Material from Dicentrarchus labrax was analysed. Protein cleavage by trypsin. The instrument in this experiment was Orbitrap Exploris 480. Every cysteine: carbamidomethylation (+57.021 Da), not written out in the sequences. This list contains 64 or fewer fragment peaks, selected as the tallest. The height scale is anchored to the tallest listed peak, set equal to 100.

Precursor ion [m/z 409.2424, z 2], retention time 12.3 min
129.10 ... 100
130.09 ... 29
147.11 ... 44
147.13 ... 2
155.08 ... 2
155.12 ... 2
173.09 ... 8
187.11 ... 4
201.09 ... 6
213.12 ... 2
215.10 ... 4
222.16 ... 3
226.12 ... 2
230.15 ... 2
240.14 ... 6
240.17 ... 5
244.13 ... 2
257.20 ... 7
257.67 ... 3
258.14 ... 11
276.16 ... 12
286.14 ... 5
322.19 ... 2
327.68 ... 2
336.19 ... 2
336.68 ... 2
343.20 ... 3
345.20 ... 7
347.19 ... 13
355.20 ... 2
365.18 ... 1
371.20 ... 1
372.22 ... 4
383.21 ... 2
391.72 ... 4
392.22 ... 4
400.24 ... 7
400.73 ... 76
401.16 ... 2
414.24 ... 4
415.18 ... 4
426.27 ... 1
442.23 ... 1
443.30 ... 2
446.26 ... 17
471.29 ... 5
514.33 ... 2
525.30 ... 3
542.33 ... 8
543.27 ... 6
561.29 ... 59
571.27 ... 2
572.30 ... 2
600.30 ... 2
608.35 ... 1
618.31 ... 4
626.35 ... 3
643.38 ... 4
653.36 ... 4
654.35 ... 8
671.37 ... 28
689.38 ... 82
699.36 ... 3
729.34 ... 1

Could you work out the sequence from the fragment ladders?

The neutral mass is 816.470 Da for the 2+ precursor at m/z 409.2424.

y ladder from the C-terminus, baseline water + proton = 19.018:
y1 147.11: +128.09 = K
y2 276.16: +129.05 = E
y3 347.19: +71.03 = A
y4 446.26: +99.07 = V
y5 561.29: +115.03 = D
y6 689.38: +128.09 = K
Final y -> MH+: 128.10 = K

b series, N-terminal end first, starting from the mass of a proton (1.007):
b2 257.20: +256.19 = a gap consistent with K + K
b3 372.22: +115.02 = D
b4 471.29: +99.07 = V
b5 542.33: +71.04 = A
b6 671.37: +129.04 = E
Mass difference, last b ion to MH+ minus H2O: 128.10 = K

KKDVAEK is the matched peptide, and its calculated mass is 816.471 Da.

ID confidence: 99%
What each peak is: 129.10 y1-18, 689.38 y6, 400.73 precursor-17(2+), 561.29 y5, 147.11 y1, 130.09 y1-17, 671.37 b6, 446.26 y4, 347.19 y3, 276.16 y2, 258.14 y2-18, 654.35 b6-17, 173.09 int AE-28, 542.33 b5, 345.20 y6(2+), 257.20 b2, 400.24 precursor-18(2+), 201.09 int AE, 471.29 b4, 240.17 b2-17, 286.14 int DVA, 643.38 a6, 414.24 int KDVA, 187.11 int DV-28, 372.22 b3, 415.18 int DVAE, 653.36 b6-18, 215.10 int DV, 525.30 b5-17, 343.20 int KDV, 244.13 int KD, 355.20 b3-17, 336.68 y6-17(2+), 336.19 b6(2+), 514.33 a5, 443.30 a4, 327.68 b6-17(2+)